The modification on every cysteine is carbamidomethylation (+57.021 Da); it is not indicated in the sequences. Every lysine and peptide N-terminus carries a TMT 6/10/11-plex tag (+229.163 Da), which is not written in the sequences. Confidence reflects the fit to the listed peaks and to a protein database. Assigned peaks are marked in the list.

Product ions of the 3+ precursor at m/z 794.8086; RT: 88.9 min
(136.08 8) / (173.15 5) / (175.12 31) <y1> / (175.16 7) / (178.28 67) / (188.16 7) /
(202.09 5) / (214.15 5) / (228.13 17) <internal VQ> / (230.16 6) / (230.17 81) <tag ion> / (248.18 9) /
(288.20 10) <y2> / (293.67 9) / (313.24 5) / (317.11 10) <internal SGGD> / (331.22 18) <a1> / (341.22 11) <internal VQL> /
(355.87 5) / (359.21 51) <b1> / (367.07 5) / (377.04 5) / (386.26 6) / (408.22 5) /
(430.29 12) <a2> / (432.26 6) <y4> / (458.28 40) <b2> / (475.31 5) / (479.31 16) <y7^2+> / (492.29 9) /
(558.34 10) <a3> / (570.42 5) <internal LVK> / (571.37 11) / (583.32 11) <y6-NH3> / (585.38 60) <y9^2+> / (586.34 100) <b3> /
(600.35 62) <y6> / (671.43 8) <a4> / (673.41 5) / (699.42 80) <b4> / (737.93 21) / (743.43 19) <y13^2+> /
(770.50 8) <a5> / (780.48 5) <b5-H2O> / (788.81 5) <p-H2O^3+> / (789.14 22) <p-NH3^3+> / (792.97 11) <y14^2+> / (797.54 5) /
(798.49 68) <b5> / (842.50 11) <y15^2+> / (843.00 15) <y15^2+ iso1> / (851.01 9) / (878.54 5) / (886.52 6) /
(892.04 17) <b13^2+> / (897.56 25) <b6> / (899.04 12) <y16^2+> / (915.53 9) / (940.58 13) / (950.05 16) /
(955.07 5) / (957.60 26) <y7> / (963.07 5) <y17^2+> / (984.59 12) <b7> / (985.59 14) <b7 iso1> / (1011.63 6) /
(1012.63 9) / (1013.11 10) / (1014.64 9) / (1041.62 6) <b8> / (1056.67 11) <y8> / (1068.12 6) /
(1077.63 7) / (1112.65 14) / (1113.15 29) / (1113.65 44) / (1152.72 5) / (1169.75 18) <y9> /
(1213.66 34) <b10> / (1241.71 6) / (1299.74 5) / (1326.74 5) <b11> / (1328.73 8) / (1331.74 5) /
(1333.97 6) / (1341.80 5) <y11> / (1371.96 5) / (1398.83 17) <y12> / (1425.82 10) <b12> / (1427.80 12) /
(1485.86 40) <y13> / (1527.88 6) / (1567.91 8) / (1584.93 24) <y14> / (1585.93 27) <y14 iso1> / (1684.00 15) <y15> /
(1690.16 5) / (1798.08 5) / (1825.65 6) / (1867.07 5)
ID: EVQLVVSGGDLVKPAGSLR - medium
Measured neutral mass: 2381.404 Da

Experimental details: The study covers Canis lupus familiaris and Angiostrongylus vasorum. Experimental condition: material: serum; health: healthy; tmt channels: Angiostrongylus vasorum ESP-treated and PBS control, 5 dogs each; extract: post-polymer N-terminal peptides (TAILS). The peptides come from proteins digested with trypsin. Instrument and fragmentation method: Orbitrap Fusion Lumos, HCD.